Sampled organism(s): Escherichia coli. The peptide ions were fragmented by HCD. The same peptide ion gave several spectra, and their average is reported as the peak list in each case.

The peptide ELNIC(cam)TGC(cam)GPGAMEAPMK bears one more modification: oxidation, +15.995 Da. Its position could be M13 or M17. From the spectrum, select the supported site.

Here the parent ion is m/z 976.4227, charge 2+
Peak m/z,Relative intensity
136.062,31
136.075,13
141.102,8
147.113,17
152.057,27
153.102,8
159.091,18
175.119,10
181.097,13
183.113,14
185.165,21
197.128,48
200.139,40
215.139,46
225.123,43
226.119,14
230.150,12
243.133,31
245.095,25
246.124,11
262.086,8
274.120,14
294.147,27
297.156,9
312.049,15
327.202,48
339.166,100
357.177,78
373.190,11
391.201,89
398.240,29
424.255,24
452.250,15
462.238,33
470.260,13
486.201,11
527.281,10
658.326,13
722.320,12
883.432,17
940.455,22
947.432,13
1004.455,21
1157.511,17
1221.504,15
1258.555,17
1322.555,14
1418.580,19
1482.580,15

The site is M17: ELNIC(cam)TGC(cam)GPGAMEAPM(ox)K. y2+ at 294.147, y3+ at 391.201 and y4+ at 462.238 can be explained by M17 but not by M13.

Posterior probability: 99%
Peak labels:
339.166  b3-H2O+
391.201  y3+
357.177  b3+
327.202  y3-CH4SO+
215.139  a2+
225.123  b2-H2O+
462.238  y4+
243.133  b2+
398.240  y4-CH4SO+
294.147  y2+
245.095  int PM(ox)
940.455  y10-CH4SO+
1004.455  y10+
1418.580  y14-CH4SO+
883.432  y9-CH4SO+
1157.511  y12-CH4SO+
1258.555  y13-CH4SO+
147.113  y1+
452.250  b4-H2O+
1221.504  y12+
1482.580  y14+
226.119  int PGA
1322.555  y13+
274.120  int IC(cam)
658.326  y6-CH4SO+
470.260  b4+
947.432  y9+
722.320  y6+
230.150  y2-CH4SO+
373.190  y3-H2O+
246.124  int IC(cam)-CO
486.201  int PGAME
527.281  y5-CH4SO+
262.086  int C(cam)T